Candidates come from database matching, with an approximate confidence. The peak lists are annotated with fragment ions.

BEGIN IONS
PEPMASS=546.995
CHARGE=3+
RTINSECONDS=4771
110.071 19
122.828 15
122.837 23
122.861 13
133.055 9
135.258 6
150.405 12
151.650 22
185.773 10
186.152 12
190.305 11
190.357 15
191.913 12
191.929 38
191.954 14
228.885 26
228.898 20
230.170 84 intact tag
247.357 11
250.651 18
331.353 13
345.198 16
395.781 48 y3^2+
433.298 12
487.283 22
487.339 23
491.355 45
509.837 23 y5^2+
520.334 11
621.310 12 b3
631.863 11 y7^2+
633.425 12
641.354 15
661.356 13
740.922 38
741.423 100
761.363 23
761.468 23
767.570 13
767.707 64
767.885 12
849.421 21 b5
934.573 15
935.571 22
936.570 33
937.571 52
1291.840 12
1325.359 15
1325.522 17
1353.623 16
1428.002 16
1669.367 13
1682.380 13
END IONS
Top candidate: [TMT6plex]-FEDLDGK[TMT6plex]K[TMT6plex], 80%; something else, 20%

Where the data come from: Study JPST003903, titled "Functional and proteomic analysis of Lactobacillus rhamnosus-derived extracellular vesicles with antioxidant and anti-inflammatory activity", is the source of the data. In terms of species, the sample is from Lacticaseibacillus rhamnosus. Sample conditions: strain: BS-Pro-8 (KCTC 15876BP); material: bacterial vesicles (extracellular vesicles and cell-derived vesicles, pooled); method: TMT 6-plex, nano-LC C18, Orbitrap Exploris 480; tmt channels: extracellular vesicles and cell-derived vesicles. The proteins had been digested by trypsin. Fragmentation was carried out by HCD.